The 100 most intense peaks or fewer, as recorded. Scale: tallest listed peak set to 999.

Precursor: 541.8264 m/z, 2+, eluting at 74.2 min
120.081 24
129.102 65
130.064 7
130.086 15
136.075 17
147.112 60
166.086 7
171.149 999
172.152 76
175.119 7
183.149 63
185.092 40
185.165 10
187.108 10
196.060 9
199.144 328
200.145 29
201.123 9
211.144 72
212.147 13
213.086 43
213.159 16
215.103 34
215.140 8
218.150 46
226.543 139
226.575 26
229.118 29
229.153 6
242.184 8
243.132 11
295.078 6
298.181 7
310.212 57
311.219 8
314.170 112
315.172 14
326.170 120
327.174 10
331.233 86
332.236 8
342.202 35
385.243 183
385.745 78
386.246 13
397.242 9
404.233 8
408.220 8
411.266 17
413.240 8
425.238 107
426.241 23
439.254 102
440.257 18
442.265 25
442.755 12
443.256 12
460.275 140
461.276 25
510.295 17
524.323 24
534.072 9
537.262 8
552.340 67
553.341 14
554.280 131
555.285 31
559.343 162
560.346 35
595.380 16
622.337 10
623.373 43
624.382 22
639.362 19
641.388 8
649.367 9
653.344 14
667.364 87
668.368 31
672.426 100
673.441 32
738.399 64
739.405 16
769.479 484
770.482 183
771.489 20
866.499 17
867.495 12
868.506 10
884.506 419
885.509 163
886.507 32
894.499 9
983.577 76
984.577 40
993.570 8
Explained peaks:
mz,ion
147.112,y1+
218.150,y2+
331.233,y3+
460.275,y4+
559.343,y5+
672.426,y6+
769.479,y7+
385.243,y7++
884.506,y8+
442.755,y8++
983.577,y9+
199.144,b2+
314.170,b3+
623.373,b6+
129.102,y1-H2O+
130.086,y1-NH3+
201.123,y2-NH3+
442.265,y4-H2O+
866.499,y8-H2O+
171.149,a2+
595.380,a6+
183.149,int(PL-CO)
185.092,int(DP-CO)
185.165,int(LV-CO)
187.108,int(VD-CO)
211.144,int(PL)
213.086,int(DP)
213.159,int(LV)
215.103,int(VD)
215.140,int(EL-CO)
229.118,int(VE)
243.132,int(EL)
310.212,int(PLV)
326.170,int(DPL)
342.202,int(LVE)
413.240,int(VELA)
425.238,int(VDPL)
439.254,int(PLVE)
552.340,int(PLVEL)
172.152,a2+ M+1
200.145,b2+ M+1
212.147,int(PL) M+1
311.219,int(PLV) M+1
315.172,b3+ M+1
327.174,int(DPL) M+1
332.236,y3+ M+1
385.745,y7++ M+1
386.246,y7++ M+2
426.241,int(VDPL) M+1
440.257,int(PLVE) M+1
443.256,y8++ M+1
461.276,y4+ M+1
553.341,int(PLVEL) M+1
560.346,y5+ M+1
624.382,b6+ M+1
770.482,y7+ M+1
771.489,y7+ M+2
867.495,y8-H2O+ M+1
885.509,y8+ M+1
886.507,y8+ M+2
984.577,y9+ M+1
Peptide: VVDPLVELAK - 99%
PTMs: none
Calculated monoisotopic mass: 1081.6383 Da
Error: -0.1 ppm
Intensity explained: 86%
Backbone bonds with an ion: 9 of 9
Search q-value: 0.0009

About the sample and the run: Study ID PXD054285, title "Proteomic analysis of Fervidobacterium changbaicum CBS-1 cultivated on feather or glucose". organism=Fervidobacterium changbaicum. Conditions of this sample: strain: CBS-1; genome: CP026721. Proteins were subjected to digestion with trypsin. The instrument in this experiment was Orbitrap Exploris 480.